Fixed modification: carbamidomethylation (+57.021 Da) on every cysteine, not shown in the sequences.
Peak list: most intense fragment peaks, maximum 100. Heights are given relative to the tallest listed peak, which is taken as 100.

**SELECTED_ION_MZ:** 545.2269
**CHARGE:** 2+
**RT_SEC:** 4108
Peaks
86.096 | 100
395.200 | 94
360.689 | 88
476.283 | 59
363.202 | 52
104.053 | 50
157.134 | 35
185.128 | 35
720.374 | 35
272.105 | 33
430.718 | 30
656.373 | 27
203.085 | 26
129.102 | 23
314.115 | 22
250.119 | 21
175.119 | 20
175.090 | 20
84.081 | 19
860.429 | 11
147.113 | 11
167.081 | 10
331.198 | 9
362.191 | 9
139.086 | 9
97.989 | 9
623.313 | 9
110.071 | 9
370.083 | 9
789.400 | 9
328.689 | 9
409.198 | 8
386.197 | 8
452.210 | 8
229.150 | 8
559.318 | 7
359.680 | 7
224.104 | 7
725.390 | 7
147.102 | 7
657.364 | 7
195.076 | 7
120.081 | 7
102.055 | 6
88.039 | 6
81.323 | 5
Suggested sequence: MAS[Phospho]PM[Oxidation]STLR
ID confidence: 0.99
PTMs: phosphorylation on S3 and oxidation on M5
Monoisotopic mass: 1088.4396 Da
Intensity explained: 63%
Backbone bonds with an ion: 5 of 8
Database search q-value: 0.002
Source protein: Acetylcholine receptor subunit alpha-type deg-3 (deg-3, P54244)
Taxon: Caenorhabditis elegans
Neutral mass: 1088.439 Da
Peak identities: 86.10: imm(L/I) | 395.20: y7-H3PO4^2+ | 360.69: y6^2+ | 476.28: y4 | 104.05: imm(M) | 720.37: y6 | 272.11: b3-H3PO4 | 430.72: y8-H3PO4^2+ | 656.37: y6-CH4SO | 203.09: b2 | 175.12: y1 | 175.09: a2 | 860.43: y8-H3PO4 | 623.31: y5 | 370.08: b3 | 789.40: y7-H3PO4 | 328.69: y6-CH4SO^2+ | 559.32: y5-CH4SO

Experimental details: Source organism: Caenorhabditis elegans. Digestion protease: trypsin. Spectra were acquired by HCD fragmentation; the instrument was Q Exactive HF.